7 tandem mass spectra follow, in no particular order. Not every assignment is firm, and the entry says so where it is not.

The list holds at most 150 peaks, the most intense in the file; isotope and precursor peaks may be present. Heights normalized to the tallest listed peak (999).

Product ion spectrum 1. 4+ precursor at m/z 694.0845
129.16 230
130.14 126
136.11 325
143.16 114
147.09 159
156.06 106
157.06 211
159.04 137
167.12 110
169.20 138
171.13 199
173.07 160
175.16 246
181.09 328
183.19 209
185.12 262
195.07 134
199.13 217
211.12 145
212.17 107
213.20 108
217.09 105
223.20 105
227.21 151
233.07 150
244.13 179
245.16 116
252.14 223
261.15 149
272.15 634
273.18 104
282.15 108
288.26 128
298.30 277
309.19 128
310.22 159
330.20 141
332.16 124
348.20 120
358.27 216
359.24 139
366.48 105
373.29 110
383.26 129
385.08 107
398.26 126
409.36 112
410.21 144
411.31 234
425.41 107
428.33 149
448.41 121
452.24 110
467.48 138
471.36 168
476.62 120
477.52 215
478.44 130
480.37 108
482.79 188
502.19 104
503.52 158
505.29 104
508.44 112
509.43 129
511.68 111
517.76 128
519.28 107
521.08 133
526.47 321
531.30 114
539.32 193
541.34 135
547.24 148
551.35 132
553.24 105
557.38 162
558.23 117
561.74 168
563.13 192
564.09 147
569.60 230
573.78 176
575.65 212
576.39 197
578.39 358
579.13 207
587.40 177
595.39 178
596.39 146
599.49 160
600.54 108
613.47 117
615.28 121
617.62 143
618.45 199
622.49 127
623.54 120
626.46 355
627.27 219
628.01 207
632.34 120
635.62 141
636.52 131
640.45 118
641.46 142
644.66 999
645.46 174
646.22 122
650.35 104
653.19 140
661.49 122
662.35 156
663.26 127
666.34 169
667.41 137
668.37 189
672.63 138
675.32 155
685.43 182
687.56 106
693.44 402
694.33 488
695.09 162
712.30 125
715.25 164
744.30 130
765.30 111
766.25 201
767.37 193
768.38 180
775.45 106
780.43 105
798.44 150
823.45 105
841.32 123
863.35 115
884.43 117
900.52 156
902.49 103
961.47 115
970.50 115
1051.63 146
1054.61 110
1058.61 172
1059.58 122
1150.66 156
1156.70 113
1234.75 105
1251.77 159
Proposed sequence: SPLLSASHSGNVTPTAPPYLQESS[Phospho]PR
P(correct): 0.60
Lower-ranked matches: SPLLSASHSGNVTPTAPPYLQES[Phospho]SPR (0.40)
The site of the modification is ambiguous.
Taxon: Mus musculus
Precursor neutral mass: 2772.309 Da
Annotated peaks for the leading candidate: 175.16 is y(1), 272.15 is y(2), 185.12 is b(2), 298.30 is b(3), 411.31 is b(4), 1150.66 is b(12), 626.46 is b(13) 2+, 428.33 is y(4)-H3PO4, 557.38 is y(5)-H3PO4, 685.43 is y(6)-H3PO4, 798.44 is y(7)-H3PO4, 961.47 is y(8)-H3PO4, 1058.61 is y(9)-H3PO4, 578.39 is y(10)-H3PO4 2+, 526.47 is b(11) 2+ or y(4), 1251.77 is b(13) or b(24) 2+, 136.11 is Imm-Y

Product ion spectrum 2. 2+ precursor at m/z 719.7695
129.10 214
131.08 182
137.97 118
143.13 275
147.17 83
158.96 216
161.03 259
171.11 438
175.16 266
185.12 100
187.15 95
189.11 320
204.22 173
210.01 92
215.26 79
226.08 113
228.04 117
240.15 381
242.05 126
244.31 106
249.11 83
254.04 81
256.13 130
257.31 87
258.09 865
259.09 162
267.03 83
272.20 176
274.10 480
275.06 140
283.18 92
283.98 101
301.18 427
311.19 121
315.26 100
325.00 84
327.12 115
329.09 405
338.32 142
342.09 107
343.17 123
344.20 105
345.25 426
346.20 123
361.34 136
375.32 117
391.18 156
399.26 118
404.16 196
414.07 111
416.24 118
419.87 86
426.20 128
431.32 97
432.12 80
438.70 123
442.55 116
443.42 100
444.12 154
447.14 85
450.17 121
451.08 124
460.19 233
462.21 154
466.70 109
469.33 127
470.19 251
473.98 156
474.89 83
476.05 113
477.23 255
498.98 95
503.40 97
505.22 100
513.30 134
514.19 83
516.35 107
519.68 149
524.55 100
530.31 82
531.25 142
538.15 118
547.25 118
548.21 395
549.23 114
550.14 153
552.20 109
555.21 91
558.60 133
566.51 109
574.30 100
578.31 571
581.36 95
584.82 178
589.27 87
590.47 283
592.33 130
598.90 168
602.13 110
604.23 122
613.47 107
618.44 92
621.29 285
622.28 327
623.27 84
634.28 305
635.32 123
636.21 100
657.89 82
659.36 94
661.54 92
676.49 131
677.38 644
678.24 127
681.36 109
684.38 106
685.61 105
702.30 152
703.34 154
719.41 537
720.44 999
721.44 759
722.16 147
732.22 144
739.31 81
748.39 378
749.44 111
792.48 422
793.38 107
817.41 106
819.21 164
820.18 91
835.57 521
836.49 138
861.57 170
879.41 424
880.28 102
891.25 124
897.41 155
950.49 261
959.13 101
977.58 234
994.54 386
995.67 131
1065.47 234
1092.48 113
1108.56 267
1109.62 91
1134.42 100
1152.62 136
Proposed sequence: STSADSASSSDTS[Phospho]R
P(correct): 0.55
Lower-ranked matches: STSADSASSSDT[Phospho]SR (0.35); STSADSASSS[Phospho]DTSR (0.05)
The site of the modification is ambiguous.
Taxon: Mus musculus
Precursor neutral mass: 1437.524 Da
Annotated peaks for the leading candidate: 175.16 is y(1), 342.09 is y(2), 732.22 is y(6), 819.21 is y(7), 1092.48 is y(10), 189.11 is b(2), 462.21 is b(5), 345.25 is y(3)-H3PO4, 460.19 is y(4)-H3PO4, 547.25 is y(5)-H3PO4, 634.28 is y(6)-H3PO4, 792.48 is y(8)-H3PO4, 879.41 is y(9)-H3PO4, 994.54 is y(10)-H3PO4, 1065.47 is y(11)-H3PO4, 171.11 is b(2)-H2O, 258.09 is b(3)-H2O, 329.09 is b(4)-H2O, 444.12 is b(5)-H2O, 531.25 is b(6)-H2O, 161.03 is a(2), 635.32 is y(6)-H3PO4 iso1, 793.38 is y(8)-H3PO4 iso1, 820.18 is y(7) iso1, 880.28 is y(9)-H3PO4 iso1, 995.67 is y(10)-H3PO4 iso1

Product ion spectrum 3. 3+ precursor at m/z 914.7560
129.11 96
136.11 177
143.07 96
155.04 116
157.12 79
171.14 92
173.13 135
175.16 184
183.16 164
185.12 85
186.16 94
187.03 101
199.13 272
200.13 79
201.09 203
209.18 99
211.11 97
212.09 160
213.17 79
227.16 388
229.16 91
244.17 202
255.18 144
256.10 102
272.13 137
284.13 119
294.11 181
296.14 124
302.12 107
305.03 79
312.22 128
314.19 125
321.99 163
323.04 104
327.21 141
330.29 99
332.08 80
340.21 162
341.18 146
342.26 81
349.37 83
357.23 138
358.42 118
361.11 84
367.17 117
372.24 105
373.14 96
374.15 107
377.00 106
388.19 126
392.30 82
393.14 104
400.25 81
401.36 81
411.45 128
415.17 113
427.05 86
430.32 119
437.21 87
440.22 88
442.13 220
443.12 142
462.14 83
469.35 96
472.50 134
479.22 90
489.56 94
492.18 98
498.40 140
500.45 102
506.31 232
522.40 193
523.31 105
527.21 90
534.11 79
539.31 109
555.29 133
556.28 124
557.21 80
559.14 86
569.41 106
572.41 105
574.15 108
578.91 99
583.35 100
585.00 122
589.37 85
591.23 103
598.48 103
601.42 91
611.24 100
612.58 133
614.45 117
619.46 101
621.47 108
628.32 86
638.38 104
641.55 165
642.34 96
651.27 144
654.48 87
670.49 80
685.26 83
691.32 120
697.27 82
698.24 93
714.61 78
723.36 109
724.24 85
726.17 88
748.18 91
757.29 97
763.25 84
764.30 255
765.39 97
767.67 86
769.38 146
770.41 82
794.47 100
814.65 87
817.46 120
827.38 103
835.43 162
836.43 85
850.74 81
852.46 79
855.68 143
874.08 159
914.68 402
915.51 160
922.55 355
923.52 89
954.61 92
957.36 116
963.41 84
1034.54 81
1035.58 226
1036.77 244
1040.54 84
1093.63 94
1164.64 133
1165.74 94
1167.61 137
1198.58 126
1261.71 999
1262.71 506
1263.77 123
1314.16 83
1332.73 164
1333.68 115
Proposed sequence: LSLES[Phospho]EGANEGATAAPELSALEEAFR
P(correct): 0.70
Lower-ranked matches: LSLESEGANEGAT[Phospho]AAPELSALEEAFR (0.25)
The site of the modification is ambiguous.
Taxon: Mus musculus
Precursor neutral mass: 2741.246 Da
Annotated peaks for the leading candidate: 175.16 is y(1), 522.40 is y(4), 651.27 is y(5), 835.43 is y(7), 922.55 is y(8), 1035.58 is y(9), 1164.64 is y(10), 1261.71 is y(11), 1332.73 is y(12), 201.09 is b(2), 314.19 is b(3), 670.49 is b(13) 2+, 954.61 is b(19) 2+, 157.12 is y(1)-H2O, 183.16 is b(2)-H2O, 769.38 is b(8)-H3PO4, 963.41 is b(9)-H2O, 621.47 is b(13)-H3PO4 2+, 173.13 is a(2), 770.41 is b(8)-H3PO4 iso1, 836.43 is y(7) iso1, 923.52 is y(8) iso1, 1165.74 is y(10) iso1, 1262.71 is y(11) iso1, 1333.68 is y(12) iso1

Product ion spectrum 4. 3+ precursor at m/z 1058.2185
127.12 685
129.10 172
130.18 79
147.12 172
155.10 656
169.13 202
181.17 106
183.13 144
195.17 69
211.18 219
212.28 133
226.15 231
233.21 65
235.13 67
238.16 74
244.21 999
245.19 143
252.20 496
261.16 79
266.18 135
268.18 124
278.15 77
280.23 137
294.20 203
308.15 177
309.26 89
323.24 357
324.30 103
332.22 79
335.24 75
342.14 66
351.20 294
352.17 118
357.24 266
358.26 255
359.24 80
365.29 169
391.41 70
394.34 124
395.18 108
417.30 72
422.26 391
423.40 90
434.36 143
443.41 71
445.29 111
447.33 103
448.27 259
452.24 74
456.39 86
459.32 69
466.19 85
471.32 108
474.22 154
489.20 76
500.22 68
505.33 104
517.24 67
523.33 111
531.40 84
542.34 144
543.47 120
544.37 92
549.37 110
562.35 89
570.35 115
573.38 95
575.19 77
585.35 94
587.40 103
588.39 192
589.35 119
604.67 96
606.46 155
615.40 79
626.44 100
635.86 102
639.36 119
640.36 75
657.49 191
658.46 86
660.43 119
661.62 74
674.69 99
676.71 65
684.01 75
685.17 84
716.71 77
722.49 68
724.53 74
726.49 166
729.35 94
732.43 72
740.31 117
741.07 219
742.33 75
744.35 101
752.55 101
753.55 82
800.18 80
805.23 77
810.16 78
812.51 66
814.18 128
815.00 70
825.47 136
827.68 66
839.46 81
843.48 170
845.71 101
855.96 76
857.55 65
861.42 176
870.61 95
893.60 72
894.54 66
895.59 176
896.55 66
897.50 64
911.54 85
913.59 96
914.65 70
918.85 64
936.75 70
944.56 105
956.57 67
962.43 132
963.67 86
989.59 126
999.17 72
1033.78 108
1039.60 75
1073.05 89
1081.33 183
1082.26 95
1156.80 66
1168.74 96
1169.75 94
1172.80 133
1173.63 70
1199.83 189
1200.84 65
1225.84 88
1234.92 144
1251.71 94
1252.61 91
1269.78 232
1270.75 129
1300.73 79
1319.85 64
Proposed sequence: not identified
Precursor neutral mass: 3171.634 Da

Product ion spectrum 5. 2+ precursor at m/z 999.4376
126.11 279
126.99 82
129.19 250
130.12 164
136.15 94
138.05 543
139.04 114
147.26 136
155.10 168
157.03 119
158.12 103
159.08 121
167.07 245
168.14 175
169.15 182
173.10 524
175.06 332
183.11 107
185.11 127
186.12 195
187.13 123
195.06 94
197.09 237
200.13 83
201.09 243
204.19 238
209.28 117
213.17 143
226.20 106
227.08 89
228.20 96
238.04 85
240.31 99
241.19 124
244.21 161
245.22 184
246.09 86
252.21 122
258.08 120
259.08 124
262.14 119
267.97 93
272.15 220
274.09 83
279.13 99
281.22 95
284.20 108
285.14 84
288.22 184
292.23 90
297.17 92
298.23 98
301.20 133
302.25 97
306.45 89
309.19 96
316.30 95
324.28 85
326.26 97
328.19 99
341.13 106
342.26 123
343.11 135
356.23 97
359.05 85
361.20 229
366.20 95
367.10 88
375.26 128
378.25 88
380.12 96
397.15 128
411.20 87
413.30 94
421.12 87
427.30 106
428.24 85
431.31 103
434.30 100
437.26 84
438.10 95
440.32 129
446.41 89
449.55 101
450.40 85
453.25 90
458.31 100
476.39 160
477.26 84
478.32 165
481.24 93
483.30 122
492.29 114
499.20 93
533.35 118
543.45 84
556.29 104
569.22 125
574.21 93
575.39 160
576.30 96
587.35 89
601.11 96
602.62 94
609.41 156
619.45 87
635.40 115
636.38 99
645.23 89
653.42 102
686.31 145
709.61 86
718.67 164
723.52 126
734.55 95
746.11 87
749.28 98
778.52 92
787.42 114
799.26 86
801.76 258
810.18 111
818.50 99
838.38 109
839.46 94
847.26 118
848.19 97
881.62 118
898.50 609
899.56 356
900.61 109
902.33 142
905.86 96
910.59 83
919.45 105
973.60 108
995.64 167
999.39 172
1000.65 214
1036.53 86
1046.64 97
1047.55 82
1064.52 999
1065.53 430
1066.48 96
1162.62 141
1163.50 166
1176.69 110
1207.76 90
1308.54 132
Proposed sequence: TVTSSGSSEPS[Phospho]PPEVDVSR
P(correct): 0.95
Lower-ranked matches: none
Bonds covered: 8 of 18
Taxon: Mus musculus
Precursor neutral mass: 1996.861 Da
Annotated peaks: 175.06 is y(1), 262.14 is y(2), 361.20 is y(3), 575.39 is y(5), 898.50 is y(8), 1162.62 is y(10), 201.09 is b(2), 533.35 is b(6), 1064.52 is y(10)-H3PO4, 183.11 is b(2)-H2O, 284.20 is b(3)-H2O, 173.10 is a(2), 274.09 is a(3), 458.31 is b(5)-H2O or y(4)-H2O, 476.39 is y(4) or b(5), 899.56 is y(8) iso1

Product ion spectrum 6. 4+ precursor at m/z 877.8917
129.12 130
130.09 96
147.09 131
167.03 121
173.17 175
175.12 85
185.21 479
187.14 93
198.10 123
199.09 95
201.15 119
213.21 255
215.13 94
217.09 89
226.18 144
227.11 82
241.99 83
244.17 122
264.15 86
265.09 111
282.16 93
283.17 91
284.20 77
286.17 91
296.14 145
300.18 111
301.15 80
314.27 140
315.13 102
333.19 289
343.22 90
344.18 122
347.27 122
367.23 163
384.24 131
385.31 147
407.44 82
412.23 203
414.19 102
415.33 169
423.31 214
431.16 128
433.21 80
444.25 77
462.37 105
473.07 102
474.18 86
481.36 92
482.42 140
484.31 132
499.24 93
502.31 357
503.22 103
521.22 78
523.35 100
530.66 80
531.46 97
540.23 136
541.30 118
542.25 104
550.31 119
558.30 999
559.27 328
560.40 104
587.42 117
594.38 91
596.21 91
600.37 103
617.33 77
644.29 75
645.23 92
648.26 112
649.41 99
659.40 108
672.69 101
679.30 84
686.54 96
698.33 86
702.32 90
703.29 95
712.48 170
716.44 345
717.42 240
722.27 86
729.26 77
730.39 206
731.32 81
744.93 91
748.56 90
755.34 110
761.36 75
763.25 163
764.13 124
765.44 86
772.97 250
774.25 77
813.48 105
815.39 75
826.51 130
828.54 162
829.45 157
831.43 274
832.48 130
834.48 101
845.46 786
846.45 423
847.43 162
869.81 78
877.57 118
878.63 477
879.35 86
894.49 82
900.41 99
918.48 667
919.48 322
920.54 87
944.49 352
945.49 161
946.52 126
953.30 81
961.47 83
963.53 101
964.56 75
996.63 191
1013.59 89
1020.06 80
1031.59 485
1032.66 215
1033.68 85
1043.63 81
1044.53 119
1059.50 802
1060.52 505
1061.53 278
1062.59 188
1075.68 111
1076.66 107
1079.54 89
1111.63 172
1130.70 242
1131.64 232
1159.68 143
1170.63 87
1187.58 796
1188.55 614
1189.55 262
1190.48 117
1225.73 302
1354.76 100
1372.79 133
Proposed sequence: REESPMDVDQPS[Phospho]PSAQDTQSIVISDGTPQGEK
P(correct): 0.65
Lower-ranked matches: REESPMDVDQPSPS[Phospho]AQDTQSIVISDGTPQGEK (0.20); REESPMDVDQPSPSAQDTQS[Phospho]IVISDGTPQGEK (0.05); REESPMDVDQPSPSAQDT[Phospho]QSIVISDGTPQGEK (0.05)
The site of the modification is ambiguous.
Taxon: Mus musculus
Precursor neutral mass: 3507.538 Da
Annotated peaks for the leading candidate: 147.09 is y(1), 333.19 is y(3), 558.30 is y(5), 659.40 is y(6), 716.44 is y(7), 831.43 is y(8), 918.48 is y(9), 1031.59 is y(10), 1130.70 is y(11), 1225.73 is y(23) 2+, 286.17 is b(2), 415.33 is b(3), 502.31 is b(4), 300.18 is b(5) 2+, 730.39 is b(6), 845.46 is b(7), 944.49 is b(8), 1059.50 is b(9), 1187.58 is b(10), 594.38 is b(10) 2+, 444.25 is y(4)-NH3, 813.48 is y(8)-H2O, 1013.59 is y(10)-H2O, 484.31 is b(4)-H2O, 503.22 is b(4) iso1, 559.27 is y(5) iso1, 731.32 is b(6) iso1, 832.48 is y(8) iso1, 846.45 is b(7) iso1, 919.48 is y(9) iso1, 945.49 is b(8) iso1, 1032.66 is y(10) iso1, 1060.52 is b(9) iso1, 1188.55 is b(10) iso1

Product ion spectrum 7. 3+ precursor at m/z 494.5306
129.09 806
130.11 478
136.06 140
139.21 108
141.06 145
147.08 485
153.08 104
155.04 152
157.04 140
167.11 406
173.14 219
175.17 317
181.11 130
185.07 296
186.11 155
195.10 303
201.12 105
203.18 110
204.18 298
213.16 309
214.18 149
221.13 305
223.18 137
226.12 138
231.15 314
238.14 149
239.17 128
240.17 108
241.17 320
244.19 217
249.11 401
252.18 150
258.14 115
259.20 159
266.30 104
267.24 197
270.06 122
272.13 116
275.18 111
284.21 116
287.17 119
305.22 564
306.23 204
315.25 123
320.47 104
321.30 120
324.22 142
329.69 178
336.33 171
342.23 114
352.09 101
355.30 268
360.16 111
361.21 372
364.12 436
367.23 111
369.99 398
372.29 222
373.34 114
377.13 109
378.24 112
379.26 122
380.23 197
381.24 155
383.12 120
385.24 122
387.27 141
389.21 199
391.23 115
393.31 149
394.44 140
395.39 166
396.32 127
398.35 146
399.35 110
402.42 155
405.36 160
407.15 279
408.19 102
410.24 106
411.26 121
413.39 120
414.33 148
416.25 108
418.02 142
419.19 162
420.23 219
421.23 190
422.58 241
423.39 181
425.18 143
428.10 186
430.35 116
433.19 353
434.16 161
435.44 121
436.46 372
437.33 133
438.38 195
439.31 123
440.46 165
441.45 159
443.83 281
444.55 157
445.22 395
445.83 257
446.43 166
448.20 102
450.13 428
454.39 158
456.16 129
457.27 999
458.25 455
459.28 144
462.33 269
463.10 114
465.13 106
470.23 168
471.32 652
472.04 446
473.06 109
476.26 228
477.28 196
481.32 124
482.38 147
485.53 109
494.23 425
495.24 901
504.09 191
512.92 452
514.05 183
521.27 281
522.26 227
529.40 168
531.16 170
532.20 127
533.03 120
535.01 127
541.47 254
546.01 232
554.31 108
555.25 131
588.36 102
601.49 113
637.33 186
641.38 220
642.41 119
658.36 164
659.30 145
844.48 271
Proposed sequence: EETT[Phospho]PGEHTDTGK
P(correct): 0.90
Lower-ranked matches: EET[Phospho]TPGEHTDTGK (0.10)
The site of the modification is ambiguous.
Bonds covered: 8 of 12
Taxon: Mus musculus
Precursor neutral mass: 1480.570 Da
Annotated peaks for the leading candidate: 147.08 is y(1), 204.18 is y(2), 305.22 is y(3), 420.23 is y(4), 521.27 is y(5), 658.36 is y(6), 471.32 is y(9) 2+, 360.16 is b(3), 481.32 is b(8) 2+, 129.09 is y(1)-H2O, 231.15 is a(2)

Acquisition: The material is from Mus musculus. Mass spectrometer: Orbitrap Fusion Lumos. Fragment masses are of low resolution, good to about 0.5 m/z.